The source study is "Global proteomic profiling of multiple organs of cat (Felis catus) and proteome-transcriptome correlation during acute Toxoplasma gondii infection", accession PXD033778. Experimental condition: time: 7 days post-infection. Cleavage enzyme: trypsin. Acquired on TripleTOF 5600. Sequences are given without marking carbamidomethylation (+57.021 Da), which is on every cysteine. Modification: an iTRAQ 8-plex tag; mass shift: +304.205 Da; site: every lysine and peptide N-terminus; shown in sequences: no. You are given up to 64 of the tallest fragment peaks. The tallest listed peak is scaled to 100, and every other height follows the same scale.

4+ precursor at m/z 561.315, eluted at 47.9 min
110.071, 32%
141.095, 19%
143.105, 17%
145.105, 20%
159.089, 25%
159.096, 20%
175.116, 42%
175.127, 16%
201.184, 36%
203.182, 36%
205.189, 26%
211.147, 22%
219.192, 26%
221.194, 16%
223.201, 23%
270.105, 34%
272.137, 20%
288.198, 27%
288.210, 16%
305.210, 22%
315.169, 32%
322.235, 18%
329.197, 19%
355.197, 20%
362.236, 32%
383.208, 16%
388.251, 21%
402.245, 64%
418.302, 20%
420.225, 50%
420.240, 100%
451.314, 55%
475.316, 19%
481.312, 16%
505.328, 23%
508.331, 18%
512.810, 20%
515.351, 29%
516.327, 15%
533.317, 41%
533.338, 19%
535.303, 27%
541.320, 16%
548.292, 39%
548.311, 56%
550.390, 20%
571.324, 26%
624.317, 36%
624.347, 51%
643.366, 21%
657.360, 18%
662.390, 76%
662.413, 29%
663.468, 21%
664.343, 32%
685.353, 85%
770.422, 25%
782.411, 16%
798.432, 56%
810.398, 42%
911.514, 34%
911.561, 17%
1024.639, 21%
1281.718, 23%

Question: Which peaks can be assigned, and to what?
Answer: b1 (420.240) | b3 (685.353) | y5 (662.390) | y3 (402.245) | b4 (798.432) | y1 (175.116) | b2 (548.292) | b5 (911.514) | immonium H (110.071) | b9 (1281.718) | whole tag (305.210) | y6²⁺ (388.251) | y2-NH3 (272.137) | b6²⁺ (512.810) | a3 (657.360) | b12-NH3²⁺ (782.411) | b7²⁺ (541.320)

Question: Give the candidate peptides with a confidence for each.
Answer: DQHLLLGAEEGIFILNR
Confidence: confident

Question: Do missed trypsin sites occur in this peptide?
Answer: No, none.

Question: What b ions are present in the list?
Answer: b1, b2, b3, b4, b5, b6, b7 and b9.

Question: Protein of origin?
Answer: Mitogen-activated protein kinase kinase kinase kinase (MAP4K1, A0ABI8ADA4), residues 510 to 526.

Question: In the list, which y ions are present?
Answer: y1, y3, y5 and y6.